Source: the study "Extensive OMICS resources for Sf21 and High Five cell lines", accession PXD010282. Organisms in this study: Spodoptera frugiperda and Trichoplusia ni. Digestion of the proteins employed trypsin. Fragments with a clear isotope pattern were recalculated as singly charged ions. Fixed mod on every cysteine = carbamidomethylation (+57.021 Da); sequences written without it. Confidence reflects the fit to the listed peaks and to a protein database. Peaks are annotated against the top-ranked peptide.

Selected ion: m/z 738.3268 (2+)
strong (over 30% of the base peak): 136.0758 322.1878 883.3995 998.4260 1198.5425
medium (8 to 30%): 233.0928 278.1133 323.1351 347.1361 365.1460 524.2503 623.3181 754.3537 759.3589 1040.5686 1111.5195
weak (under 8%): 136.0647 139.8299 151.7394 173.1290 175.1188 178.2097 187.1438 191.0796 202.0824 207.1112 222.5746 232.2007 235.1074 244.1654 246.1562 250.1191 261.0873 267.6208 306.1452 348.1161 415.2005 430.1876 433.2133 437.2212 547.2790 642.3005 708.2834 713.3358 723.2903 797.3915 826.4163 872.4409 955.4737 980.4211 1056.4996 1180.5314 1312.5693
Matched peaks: 998.43 = y_8 | 1198.54 = y_10 | 322.19 = y_2 | 883.40 = y_7 | 136.08 = Y immonium | 278.11 = b_2 | 754.35 = y_6 | 347.14 = b_3-H2O | 1111.52 = y_9 | 623.32 = y_5 | 365.15 = b_3 | 524.25 = y_4 | 175.12 = y_1 | 261.09 = b_2-NH3 | 1312.57 = y_11 | 250.12 = a_2 | 980.42 = y_8-H2O | 202.08 = NS internal | 1180.53 = y_10-H2O | 437.22 = y_3 | 348.12 = b_3-NH3
Potential peptides:
1. YNSIDEMVSDFR (0.99)
PTMs: none
Molecular formula: C63H94N16O23S
Precursor error: -0.5 ppm
Intensity explained: 74%